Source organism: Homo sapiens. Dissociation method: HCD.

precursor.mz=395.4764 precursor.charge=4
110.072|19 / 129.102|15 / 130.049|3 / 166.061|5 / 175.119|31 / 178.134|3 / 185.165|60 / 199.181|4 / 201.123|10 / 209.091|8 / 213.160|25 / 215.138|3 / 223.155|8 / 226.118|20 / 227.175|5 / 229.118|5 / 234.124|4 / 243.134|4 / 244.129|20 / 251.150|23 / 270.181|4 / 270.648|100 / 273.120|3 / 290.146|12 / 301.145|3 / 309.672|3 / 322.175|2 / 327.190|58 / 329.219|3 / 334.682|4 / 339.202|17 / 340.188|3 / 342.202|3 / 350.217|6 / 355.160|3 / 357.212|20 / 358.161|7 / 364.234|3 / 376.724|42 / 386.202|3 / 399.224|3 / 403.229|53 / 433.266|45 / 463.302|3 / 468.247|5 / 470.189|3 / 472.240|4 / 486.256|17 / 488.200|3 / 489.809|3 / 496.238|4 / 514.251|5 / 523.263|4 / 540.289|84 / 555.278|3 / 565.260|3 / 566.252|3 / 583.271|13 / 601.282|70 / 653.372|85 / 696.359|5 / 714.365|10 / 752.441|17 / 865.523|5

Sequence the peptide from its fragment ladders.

The neutral mass of the precursor (m/z 395.4764, 4+) is 1577.876 Da.

Here is the y series, read from the C-terminus and starting from water plus a proton (19.018):
y1 175.119: +156.101 = R
y2 290.146: +115.027 = D
y3 403.229: +113.083 = L/I
y4 540.289: +137.060 = H
y5 653.372: +113.083 = L/I
y6 752.441: +99.069 = V
y7 865.523: +113.082 = L/I
Last y ion to MH+: 713.36 = unidentified residues

b series, read from the N-terminus, starting from a proton (1.007):
b2 244.129: +243.122 = maybe D + K, or R + S; order not shown
b3 357.212: +113.083 = L/I
b4 486.256: +129.044 = E
b5 601.282: +115.026 = D
b6 714.365: +113.083 = L/I

Together the steps give {243.122}LEDLLVLHLDR, with each open stretch written as its mass. Mass does not tell L from I, so L stands for either.

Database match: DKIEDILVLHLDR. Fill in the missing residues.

243.122 = DK (calculated 243.122)
Whole peptide: calculated 1577.878 Da, measured 1577.876.

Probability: 99%
Identified fragments: 110.072 (imm H) | 175.119 (y1) | 185.165 (int. LV-CO) | 199.181 (int. IL-CO) | 201.123 (int. DI-CO) | 213.160 (int. LV) | 215.138 (int. IE-CO) | 223.155 (int. LH-CO) | 226.118 (b2-H2O) | 227.175 (int. IL) | 229.118 (int. DI) | 243.134 (int. IE) | 244.129 (b2) | 251.150 (int. LH) | 270.648 (y4²⁺) | 273.120 (y2-NH3) | 290.146 (y2) | 301.145 (b5²⁺) | 327.190 (y5²⁺) | 329.219 (a3) | 339.202 (b3-H2O) | 340.188 (b3-NH3) | 342.202 (int. DIL) | 350.217 (int. VLH) | 357.212 (b3) | 358.161 (int. IED) | 364.234 (int. LHL) | 376.724 (y6²⁺) | 386.202 (y3-NH3) | 403.229 (y3) | 433.266 (y7²⁺) | 463.302 (int. LVLH) | 468.247 (b4-H2O) | 486.256 (b4) | 489.809 (y8²⁺) | 523.263 (y4-NH3) | 540.289 (y4) | 583.271 (b5-H2O) | 601.282 (b5) | 653.372 (y5) | 696.359 (b6-H2O) | 714.365 (b6) | 752.441 (y6) | 865.523 (y7)